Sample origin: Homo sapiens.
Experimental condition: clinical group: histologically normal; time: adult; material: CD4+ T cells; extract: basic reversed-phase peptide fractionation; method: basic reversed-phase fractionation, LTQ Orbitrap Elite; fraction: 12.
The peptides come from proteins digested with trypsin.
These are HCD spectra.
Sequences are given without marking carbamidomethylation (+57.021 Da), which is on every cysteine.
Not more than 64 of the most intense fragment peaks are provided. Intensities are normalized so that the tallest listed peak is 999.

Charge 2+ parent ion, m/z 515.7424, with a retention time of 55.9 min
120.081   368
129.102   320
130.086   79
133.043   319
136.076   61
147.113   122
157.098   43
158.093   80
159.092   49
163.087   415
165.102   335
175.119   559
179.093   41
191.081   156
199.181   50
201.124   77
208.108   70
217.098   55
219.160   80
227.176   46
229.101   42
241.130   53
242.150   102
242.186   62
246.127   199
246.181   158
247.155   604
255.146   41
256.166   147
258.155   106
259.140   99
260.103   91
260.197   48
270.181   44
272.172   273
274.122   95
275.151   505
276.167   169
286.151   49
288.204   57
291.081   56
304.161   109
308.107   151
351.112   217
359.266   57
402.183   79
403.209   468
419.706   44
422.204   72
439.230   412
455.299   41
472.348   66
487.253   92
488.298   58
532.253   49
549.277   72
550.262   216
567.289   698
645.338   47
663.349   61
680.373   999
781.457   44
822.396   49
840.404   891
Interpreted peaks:
mz,ion
175.12,y1 +R
276.17,y2 +T
439.23,y3 +Y
567.29,y4 +Q
680.37,y5 +L
840.40,y6 +C
191.08,b1 +[+43.0058]-F
351.11,b2 +C
158.09,y1-NH3
258.16,y2-H2O
259.14,y2-NH3
422.20,y3-NH3
549.28,y4-H2O
550.26,y4-NH3
663.35,y5-NH3
822.40,y6-H2O
163.09,a1
242.15,internal-LQ
246.13,internal-CL-CO
274.12,internal-CL
402.18,internal-CLQ
120.08,imm. F
133.04,imm. C(cam)
136.08,imm. Y
Peptide matches:
#1 [+43.0058]-FCLQYTR (99%)
Elemental formula: C45H67N13O13S | Calculated mass: 1029.4702 Da | Precursor mass error: +0.0 ppm | Backbone bonds with an ion: 6 of 6 | Stretches of unproven order: none